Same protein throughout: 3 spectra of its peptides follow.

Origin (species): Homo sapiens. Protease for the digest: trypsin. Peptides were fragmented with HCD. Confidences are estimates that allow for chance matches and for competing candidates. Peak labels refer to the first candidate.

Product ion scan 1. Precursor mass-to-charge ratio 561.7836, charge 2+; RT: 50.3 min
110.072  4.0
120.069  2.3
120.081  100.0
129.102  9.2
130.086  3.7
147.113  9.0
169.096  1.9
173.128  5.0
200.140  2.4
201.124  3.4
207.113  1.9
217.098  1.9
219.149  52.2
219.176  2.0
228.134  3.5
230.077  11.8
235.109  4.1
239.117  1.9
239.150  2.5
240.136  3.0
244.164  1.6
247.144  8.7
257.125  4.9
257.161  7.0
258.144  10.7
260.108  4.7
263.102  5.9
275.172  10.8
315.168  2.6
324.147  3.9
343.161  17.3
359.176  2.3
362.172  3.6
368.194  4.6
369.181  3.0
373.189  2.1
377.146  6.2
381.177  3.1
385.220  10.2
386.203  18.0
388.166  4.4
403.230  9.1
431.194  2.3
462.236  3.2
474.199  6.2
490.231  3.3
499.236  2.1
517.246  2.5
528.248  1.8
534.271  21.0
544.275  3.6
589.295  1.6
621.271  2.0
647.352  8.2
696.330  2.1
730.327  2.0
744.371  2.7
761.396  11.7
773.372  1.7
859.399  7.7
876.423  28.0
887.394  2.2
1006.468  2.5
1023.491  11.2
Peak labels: y1 +K at 147.113, y2 +Q at 275.172, y3 +Q at 403.230, y4 +M at 534.271, y5 +L at 647.352, y6 +N at 761.396, y7 +D at 876.423, y8 +F at 1023.491, b2 +VF at 247.144, b3 +D at 362.172, b5 +NL at 589.295, y1-H2O at 129.102, y1-NH3 at 130.086, y2-H2O at 257.161, y2-NH3 at 258.144, y3-H2O at 385.220, y3-NH3 at 386.203, y4-NH3 at 517.246, y6-NH3 at 744.371, y7-NH3 at 859.399, y8-NH3 at 1006.468, a2 at 219.149, NL-CO internal at 200.140, NL internal at 228.134, DN internal at 230.077, FD-CO internal at 235.109, QQ internal at 257.125, MQ internal at 260.108, FD internal at 263.102, DNL internal at 343.161, NLM internal at 359.176, LMQ internal at 373.189, FDN internal at 377.146, MQQ internal at 388.166, DNLM internal at 474.199, FDNL internal at 490.231, imm F at 120.081
Ranking:
1) VFDNLMQQK (0.99)

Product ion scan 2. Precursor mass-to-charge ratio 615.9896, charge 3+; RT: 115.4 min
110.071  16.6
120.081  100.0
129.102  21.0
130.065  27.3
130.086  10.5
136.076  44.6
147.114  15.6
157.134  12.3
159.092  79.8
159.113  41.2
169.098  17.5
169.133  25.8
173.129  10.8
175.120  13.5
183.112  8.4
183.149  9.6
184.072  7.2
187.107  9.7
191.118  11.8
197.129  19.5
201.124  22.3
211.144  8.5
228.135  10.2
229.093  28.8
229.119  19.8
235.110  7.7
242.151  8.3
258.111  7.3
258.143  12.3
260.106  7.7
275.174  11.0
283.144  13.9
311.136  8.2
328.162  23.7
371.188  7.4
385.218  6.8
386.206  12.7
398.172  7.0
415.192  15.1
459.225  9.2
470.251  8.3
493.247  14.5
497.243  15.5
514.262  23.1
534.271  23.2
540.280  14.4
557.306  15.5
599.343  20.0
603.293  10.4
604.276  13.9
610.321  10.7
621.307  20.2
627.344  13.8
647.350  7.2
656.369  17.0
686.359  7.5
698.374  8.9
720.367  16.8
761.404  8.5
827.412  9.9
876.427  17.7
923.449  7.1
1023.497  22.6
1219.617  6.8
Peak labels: y1 +K at 147.114, y2 +Q at 275.174, y4 +MQ at 534.271, y5 +L at 647.350, y6 +N at 761.404, y7 +D at 876.427, y8 +F at 1023.497, y10 +PV at 1219.617, y10++ at 610.321, b2 +SV at 187.107, b4 +NN at 415.192, b5 +V at 514.262, b6 +L at 627.344, y1-H2O at 129.102, y1-NH3 at 130.086, y2-NH3 at 258.143, y3-H2O at 385.218, y3-NH3 at 386.206, b2-H2O at 169.098, b3-H2O at 283.144, b4-NH3 at 398.172, b5-NH3 at 497.243, a2 at 159.113, VNN internal at 328.162, PVFD internal at 459.225, imm F at 120.081
Ranking:
1) SVNNVLPVFDNLMQQK (0.99)

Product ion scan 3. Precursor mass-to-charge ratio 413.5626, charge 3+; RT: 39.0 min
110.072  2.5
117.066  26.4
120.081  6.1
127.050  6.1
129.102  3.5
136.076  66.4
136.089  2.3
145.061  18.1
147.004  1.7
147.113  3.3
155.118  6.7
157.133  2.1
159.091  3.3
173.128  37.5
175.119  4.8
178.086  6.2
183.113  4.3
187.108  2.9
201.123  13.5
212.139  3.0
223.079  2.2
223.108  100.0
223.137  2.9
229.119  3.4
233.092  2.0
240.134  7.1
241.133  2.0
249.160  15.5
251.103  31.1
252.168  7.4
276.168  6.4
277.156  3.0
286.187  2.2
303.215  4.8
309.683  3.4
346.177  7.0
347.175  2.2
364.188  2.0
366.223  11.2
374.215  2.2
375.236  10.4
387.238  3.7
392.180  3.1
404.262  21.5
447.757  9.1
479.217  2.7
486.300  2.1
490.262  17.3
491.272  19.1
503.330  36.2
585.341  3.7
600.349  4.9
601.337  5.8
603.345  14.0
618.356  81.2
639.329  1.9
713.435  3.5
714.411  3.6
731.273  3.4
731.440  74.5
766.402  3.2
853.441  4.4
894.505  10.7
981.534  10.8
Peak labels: y1 +K at 147.113, y2 +R at 303.215, y3 +T at 404.262, y4 +V at 503.330, y4++ at 252.168, y5 +N(+0.98) at 618.356, y5++ at 309.683, y6 +L at 731.440, y6++ at 366.223, y7 +Y at 894.505, y7++ at 447.757, y8 +S at 981.534, y8++ at 491.272, b2 +GS at 145.061, y1-H2O at 129.102, y2-NH3 at 286.187, y3-NH3 at 387.238, y4-NH3 at 486.300, y5-H2O at 600.349, y6-H2O at 713.435, y6-NH3 at 714.411, b2-H2O at 127.050, b3-H2O at 240.134, a2 at 117.066, SL-CO internal at 173.128, SL-H2O internal at 183.113, SL internal at 201.123, SY-CO internal at 223.108, LN(+0.98) internal at 229.119, SY-H2O internal at 233.092, YL-CO internal at 249.160, SY internal at 251.103, YL internal at 277.156, LSY-H2O internal at 346.177, LSY internal at 364.188, YLN(+0.98) internal at 392.180, imm Y at 136.076
Ranking:
1) GSLSYLN(+0.98)VTRK (0.99)

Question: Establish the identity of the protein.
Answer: Cathepsin D (CTSD, P07339).

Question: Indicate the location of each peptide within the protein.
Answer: SVNNVLPVFDNLMQQK (207-222), VFDNLMQQK (214-222), GSLSYLNVTRK (257-267).

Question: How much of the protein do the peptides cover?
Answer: Residues covered: 27; residues in the protein: 412; coverage: 7%.